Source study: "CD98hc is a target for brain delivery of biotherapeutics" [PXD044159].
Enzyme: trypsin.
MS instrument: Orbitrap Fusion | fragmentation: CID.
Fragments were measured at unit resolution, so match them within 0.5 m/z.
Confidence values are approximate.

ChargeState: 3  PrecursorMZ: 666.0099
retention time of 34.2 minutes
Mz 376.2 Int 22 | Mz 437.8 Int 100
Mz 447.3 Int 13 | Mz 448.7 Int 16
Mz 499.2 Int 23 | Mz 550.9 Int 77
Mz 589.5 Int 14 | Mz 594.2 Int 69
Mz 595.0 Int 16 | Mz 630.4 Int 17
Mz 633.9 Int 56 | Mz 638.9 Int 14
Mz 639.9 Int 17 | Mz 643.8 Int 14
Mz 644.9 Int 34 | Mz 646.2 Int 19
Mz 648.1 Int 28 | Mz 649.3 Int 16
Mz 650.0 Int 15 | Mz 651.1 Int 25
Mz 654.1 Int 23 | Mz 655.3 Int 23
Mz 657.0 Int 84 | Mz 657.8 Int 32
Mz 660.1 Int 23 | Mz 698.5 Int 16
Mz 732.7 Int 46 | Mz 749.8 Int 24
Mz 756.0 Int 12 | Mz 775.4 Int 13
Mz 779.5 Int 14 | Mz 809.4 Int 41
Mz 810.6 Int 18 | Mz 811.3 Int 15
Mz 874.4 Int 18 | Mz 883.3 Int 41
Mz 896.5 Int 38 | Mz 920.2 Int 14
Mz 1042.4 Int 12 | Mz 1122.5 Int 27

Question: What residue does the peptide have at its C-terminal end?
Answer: Lysine [K].

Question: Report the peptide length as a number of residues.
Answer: 17 amino acid residues.

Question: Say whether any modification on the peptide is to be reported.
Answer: Yes, the peptide has a TMT 6/10/11-plex tag on K17.

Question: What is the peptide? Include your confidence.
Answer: HLSTPSSVSPEPQDSAK[TMT6plex]
How sure: firm, 99%

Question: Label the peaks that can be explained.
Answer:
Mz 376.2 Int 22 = y1 | Mz 437.8 Int 100 = y6^2
Mz 447.3 Int 13 = y2 | Mz 448.7 Int 16 = b9^2
Mz 499.2 Int 23 = n/a | Mz 550.9 Int 77 = y8^2
Mz 589.5 Int 14 = n/a | Mz 594.2 Int 69 = y9^2
Mz 595.0 Int 16 = n/a | Mz 630.4 Int 17 = n/a
Mz 633.9 Int 56 = n/a | Mz 638.9 Int 14 = n/a
Mz 639.9 Int 17 = n/a | Mz 643.8 Int 14 = y10^2
Mz 644.9 Int 34 = n/a | Mz 646.2 Int 19 = n/a
Mz 648.1 Int 28 = n/a | Mz 649.3 Int 16 = y4
Mz 650.0 Int 15 = n/a | Mz 651.1 Int 25 = n/a
Mz 654.1 Int 23 = n/a | Mz 655.3 Int 23 = n/a
Mz 657.0 Int 84 = n/a | Mz 657.8 Int 32 = n/a
Mz 660.1 Int 23 = precursor-H2O^3 | Mz 698.5 Int 16 = n/a
Mz 732.7 Int 46 = n/a | Mz 749.8 Int 24 = n/a
Mz 756.0 Int 12 = n/a | Mz 775.4 Int 13 = b15^2
Mz 779.5 Int 14 = y13^2 | Mz 809.4 Int 41 = b8
Mz 810.6 Int 18 = n/a | Mz 811.3 Int 15 = n/a
Mz 874.4 Int 18 = y6 | Mz 883.3 Int 41 = n/a
Mz 896.5 Int 38 = b9 | Mz 920.2 Int 14 = n/a
Mz 1042.4 Int 12 = n/a | Mz 1122.5 Int 27 = b11